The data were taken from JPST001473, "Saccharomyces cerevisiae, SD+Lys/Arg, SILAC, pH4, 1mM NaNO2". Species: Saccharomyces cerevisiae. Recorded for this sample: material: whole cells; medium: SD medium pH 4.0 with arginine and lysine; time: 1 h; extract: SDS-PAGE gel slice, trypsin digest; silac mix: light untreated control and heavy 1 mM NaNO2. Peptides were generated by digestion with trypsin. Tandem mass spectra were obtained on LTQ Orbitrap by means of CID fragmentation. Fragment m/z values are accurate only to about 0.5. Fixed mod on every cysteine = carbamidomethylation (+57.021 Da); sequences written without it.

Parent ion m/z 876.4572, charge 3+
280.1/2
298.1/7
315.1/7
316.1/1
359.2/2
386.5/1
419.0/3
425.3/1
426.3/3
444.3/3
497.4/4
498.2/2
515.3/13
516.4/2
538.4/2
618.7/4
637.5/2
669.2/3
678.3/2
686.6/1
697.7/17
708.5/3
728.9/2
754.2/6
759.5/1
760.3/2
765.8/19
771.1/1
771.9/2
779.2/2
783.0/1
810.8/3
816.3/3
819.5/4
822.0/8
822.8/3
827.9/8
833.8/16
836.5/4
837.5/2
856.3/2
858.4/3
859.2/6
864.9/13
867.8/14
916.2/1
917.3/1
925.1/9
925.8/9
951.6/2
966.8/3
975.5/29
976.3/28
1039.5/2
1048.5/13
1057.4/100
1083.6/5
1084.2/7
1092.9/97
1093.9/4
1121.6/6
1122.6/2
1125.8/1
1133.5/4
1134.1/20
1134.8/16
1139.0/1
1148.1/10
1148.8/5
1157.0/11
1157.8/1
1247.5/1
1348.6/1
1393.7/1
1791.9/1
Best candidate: [Acetyl]-SWQAYTDNLIGTGKVDKAVIYSR - 0.99
PTMs: acetylation on the N-terminus
Formula: C118H183N31O37
Calculated monoisotopic mass: 2626.3391 Da
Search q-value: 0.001
From protein: Profilin (PFY1, P07274)
Organism: Saccharomyces cerevisiae
Order taken from the database: G13-V15, A18-V19, I20-R23
Peak labels:
y4	538.4
y6	708.5
y7	836.5
y7^2	419.0
y8	951.6
y11^2	618.7
y12^2	669.2
y13	1393.7
y14^2	754.2
y15^2	810.8
y16^2	867.8
y17^2	925.1
y18^2	975.5
y19^2	1057.4
y20^2	1092.9
y21^2	1157.0
y22^3	833.8
b3	444.3
b4	515.3
b6	779.2
b9	1121.6
b16	1791.9
y7-NH3	819.5
y16-H2O^2	858.4
y20-H2O^2	1083.6
b2-H2O	298.1
b3-H2O	426.3
y13^2 or b19^3	697.7
y21-H2O^3 or y21-NH3^3	765.8
y19-H2O^2 or y19-NH3^2	1048.5
y21-NH3^2 or y21-H2O^2	1148.1
b4 13C	516.4
y7 13C	837.5
b9 13C	1122.6